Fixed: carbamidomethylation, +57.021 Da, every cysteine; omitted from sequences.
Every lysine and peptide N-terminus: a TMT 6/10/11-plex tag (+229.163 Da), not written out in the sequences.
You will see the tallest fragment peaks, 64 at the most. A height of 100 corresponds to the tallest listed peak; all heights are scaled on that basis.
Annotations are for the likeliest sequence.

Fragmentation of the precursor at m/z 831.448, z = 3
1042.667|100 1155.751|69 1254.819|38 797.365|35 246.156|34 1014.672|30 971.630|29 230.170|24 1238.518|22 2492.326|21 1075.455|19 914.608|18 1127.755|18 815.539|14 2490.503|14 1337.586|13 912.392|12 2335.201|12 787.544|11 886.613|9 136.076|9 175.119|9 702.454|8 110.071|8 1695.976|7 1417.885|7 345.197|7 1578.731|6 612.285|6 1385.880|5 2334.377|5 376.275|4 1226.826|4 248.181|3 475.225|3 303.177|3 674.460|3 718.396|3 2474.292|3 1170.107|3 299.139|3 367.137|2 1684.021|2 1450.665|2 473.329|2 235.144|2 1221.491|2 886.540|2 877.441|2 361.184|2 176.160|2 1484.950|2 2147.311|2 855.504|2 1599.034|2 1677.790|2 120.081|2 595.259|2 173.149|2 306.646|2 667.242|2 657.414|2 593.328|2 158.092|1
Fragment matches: 175.119: y1+; 246.156: y2+; 361.184: y3+; 475.225: y4+; 612.285: y5+; 306.646: y5++; 797.365: y7+; 912.392: y8+; 1075.455: y9+; 1238.518: y10+; 1337.586: y11+; 1450.665: y12+; 1578.731: y14+; 1677.790: y15+; 345.197: b1+; 702.454: b2+; 815.539: b3+; 914.608: b4+; 971.630: b5+; 1042.667: b6+; 1155.751: b7+; 1254.819: b8+; 1417.885: b9+; 1695.976: b11+; 158.092: y1-NH3+; 595.259: y5-NH3+; 1221.491: y10-NH3+; 674.460: a2+; 787.544: a3+; 886.613: a4+; 1014.672: a6+; 1127.755: a7+; 1226.826: a8+; 2492.326: precursor+; 367.137: int HND; 110.071: imm H; 136.076: imm Y; 230.170: intact tag
Top candidate: DKLVGAIVYYDGQHNDAR
Confidence: firm
Modified residues: only the fixed ones
Molecular formula: C105[13C]8H176N28[15N]2O33
Monoisotopic mass: 2491.3225 Da
Intensity explained: 87%
Cleavages seen: 16 of 17
Source protein: Glycerol-3-phosphate dehydrogenase, mitochondrial (GPD2, P43304)
Position in protein: 210-227
Species: Homo sapiens
Precursor neutral mass: 2491.322 Da

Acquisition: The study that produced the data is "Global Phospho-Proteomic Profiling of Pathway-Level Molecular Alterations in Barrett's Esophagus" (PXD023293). Sample origin: Homo sapiens. The sample: material: esophageal biopsy; multiplexed: Barrett's esophagus, paired adjacent normal and non-Barrett's control biopsies. The proteins underwent trypsin digestion. Analysis was carried out on Q Exactive HF-X. Fragments with a clear isotope pattern were recalculated as singly charged ions.